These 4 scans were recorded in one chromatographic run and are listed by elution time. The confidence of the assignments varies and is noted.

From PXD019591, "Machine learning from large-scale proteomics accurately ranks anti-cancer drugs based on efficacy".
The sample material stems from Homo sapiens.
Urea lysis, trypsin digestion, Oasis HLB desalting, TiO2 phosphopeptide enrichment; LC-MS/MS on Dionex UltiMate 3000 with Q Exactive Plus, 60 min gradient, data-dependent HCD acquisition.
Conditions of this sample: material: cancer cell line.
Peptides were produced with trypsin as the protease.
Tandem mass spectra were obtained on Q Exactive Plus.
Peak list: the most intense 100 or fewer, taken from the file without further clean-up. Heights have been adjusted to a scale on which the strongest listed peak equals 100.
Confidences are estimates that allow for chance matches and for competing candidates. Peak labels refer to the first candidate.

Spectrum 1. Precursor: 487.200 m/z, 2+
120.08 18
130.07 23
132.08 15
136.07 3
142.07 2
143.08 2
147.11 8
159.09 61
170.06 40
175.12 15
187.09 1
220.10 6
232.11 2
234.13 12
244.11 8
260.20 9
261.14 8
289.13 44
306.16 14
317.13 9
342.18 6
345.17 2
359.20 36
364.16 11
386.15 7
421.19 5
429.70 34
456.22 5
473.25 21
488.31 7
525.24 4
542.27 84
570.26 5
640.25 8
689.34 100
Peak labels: imm(F) at 120.08, imm(W) at 159.09, y1 at 175.12, a2 at 306.16, y3-NH3 at 342.18, y6-H3PO4++ at 345.17, y3 at 359.20, y4-NH3 at 456.22, y4 at 473.25, y5-H3PO4 at 542.27, y5 at 640.25, y6-H3PO4 at 689.34
Ranked matches:
* WFS(ph)NPSR (0.99)
Cleavages seen: 4 of 6
Protein's organism: Homo sapiens
Residues whose order the peaks leave open: W1-F2, P5-S6

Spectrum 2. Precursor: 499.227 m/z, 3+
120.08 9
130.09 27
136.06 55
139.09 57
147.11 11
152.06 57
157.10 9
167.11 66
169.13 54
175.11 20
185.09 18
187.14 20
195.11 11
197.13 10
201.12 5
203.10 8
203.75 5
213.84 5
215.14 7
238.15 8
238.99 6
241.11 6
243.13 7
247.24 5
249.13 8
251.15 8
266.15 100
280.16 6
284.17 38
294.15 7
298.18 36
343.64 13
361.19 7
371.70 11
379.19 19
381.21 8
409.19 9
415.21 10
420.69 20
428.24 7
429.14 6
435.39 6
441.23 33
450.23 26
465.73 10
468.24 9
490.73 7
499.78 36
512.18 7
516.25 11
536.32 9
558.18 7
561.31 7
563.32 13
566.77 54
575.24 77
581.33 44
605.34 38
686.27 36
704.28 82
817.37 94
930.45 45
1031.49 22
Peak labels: y1-NH3 at 130.09, y1 at 147.11, int(PV-CO) at 169.13, int(TT-H2O) at 185.09, int(TL-CO) at 187.14, int(PV) at 197.13, int(VT) at 201.12, int(TT) at 203.10, int(TL) at 215.14, int(LE) at 243.13, b3-H3PO4 at 266.15, int(PVT-H2O) at 280.16, y2 at 284.17, int(PVT) at 298.18, y5-H2O++ at 343.64, y6++ at 409.19, y3 at 415.21, int(C(cam)MH) at 429.14, y7++ at 465.73, b5-H3PO4 at 468.24, y8++ at 516.25, int(EC(cam)MH) at 558.18, y9++ at 566.77, y4 at 575.24, b6-H3PO4 at 581.33, y5-H2O at 686.27, y5 at 704.28, y6 at 817.37, y7 at 930.45, y8 at 1031.49
Ranked matches:
* S(ph)PVTTLLEC(cam)MHK (0.99)
Cleavages seen: 9 of 11
Protein's organism: Homo sapiens
Residues whose order the peaks leave open: S1-V3

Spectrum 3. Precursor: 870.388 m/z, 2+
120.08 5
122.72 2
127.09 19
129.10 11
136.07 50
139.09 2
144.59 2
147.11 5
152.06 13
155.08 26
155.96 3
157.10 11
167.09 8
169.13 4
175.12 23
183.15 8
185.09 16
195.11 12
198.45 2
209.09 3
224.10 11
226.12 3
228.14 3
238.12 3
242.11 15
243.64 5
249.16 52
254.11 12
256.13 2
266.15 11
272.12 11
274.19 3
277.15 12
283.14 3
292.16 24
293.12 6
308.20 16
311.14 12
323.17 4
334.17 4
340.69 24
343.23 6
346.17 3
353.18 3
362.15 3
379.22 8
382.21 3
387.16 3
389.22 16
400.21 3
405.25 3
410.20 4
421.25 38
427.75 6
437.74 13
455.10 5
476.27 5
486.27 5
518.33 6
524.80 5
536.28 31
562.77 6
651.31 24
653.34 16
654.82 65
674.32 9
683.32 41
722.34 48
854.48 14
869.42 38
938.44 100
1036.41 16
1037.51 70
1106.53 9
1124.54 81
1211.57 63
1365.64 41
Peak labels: imm(F) at 120.08, int(GP-CO) at 127.09, imm(Y) at 136.07, int(GP) at 155.08, int(PS-CO) at 157.10, y1 at 175.12, int(PS) at 185.09, int(GPS-H2O) at 224.10, int(GPS) at 242.11, a2 at 249.16, int(PSS-H2O) at 254.11, int(PSS) at 272.12, y2 at 274.19, b2 at 277.15, b3 at 334.17, y3 at 421.25, y4 at 536.28, y10-H3PO4++ at 562.77, y5 at 651.31, y12-H3PO4++ at 654.82, y13-H3PO4++ at 683.32, y6 at 722.34, y8-H3PO4 at 938.44, y8 at 1036.41, y9-H3PO4 at 1037.51, y10-H3PO4 at 1124.54, y11-H3PO4 at 1211.57, y13-H3PO4 at 1365.64
Ranked matches:
* LYGPSSVS(ph)FADDFVR (0.99)
Cleavages seen: 9 of 14
Protein's organism: Homo sapiens
Residues whose order the peaks leave open: L1-Y2, P4-V7, S8-F9

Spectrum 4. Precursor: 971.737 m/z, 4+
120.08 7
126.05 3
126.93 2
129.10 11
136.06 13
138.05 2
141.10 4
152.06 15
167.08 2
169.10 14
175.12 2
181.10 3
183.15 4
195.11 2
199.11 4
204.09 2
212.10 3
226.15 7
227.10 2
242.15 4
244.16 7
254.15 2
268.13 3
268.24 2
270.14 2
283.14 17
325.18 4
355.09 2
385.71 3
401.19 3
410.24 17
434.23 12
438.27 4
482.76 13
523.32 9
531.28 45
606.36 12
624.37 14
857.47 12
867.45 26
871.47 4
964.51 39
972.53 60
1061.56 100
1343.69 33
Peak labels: imm(F) at 120.08, y1-H2O at 129.10, int(PA-CO) at 141.10, int(PA) at 169.10, int(PT-H2O) at 181.10, int(PP) at 195.11, int(PT) at 199.11, int(NP) at 212.10, b2 at 226.15, int(PE) at 227.10, int(LQ) at 242.15, y2 at 244.16, int(TPA) at 270.14, int(PAN) at 283.14, y7++ at 385.71, int(PTMA) at 401.19, int(PALQ) at 410.24, y8++ at 434.23, y9++ at 482.76, int(PALQL) at 523.32, y10++ at 531.28, int(PALQLT) at 624.37, y8 at 867.45, y9 at 964.51, y10 at 1061.56, y13 at 1343.69
Ranked matches:
* KPSLLYEGFES(ph)PTMASVPALQLTPANPPPPEVSNPK (0.30)
* KPS(ph)LLYEGFESPTMASVPALQLTPANPPPPEVSNPK (0.10)
* KPSLLYEGFESPTMASVPALQLT(ph)PANPPPPEVSNPK (0.10)
* KPSLLYEGFESPTMAS(ph)VPALQLTPANPPPPEVSNPK (0.05)
* something unlisted (0.45)
The peaks do not settle the modification site.